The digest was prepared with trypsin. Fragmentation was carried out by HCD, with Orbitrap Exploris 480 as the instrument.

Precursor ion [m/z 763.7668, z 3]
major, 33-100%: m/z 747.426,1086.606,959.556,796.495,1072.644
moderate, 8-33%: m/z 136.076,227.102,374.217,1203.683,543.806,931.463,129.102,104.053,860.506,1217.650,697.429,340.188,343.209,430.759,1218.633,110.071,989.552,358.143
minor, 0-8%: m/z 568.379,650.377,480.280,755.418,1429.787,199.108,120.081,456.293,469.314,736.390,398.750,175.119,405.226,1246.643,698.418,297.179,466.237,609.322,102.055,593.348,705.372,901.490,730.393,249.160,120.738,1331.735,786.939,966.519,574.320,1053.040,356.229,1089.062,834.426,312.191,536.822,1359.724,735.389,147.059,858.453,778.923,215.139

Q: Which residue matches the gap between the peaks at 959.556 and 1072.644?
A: The interval measures 113.088 and matches leucine or isoleucine (L/I), residue mass 113.084.

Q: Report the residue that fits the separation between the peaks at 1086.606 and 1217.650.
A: With a residue mass of 131.040, methionine (M) matches the gap of 131.044.

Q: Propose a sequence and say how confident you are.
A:
#1 KGAVLVEVYIMPEIPGHLPAR, 0.99

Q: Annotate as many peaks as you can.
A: 102.06: immonium E, 104.05: immonium M, 110.07: immonium H, 120.08: b3-H2O²⁺, 136.08: immonium Y, 175.12: y1, 199.11: int. PE-CO, 227.10: int. PE, 297.18: y5²⁺, 340.19: int. PEI, 343.21: y3, 356.23: b4, 358.14: int. MPE, 374.22: y7²⁺, 398.75: b8²⁺, 405.23: int. IPGH, 430.76: y8²⁺, 456.29: y4, 469.31: b5, 480.28: b9²⁺, 536.82: b10²⁺, 543.81: y10²⁺, 568.38: b6, 593.35: y5, 609.32: y11²⁺, 650.38: y6, 697.43: b7, 730.39: y7-NH3, 747.43: y7, 796.50: b8, 860.51: y8, 959.56: b9, 989.55: y9, 1072.64: b10, 1086.61: y10, 1203.68: b11, 1217.65: y11, 1429.79: b13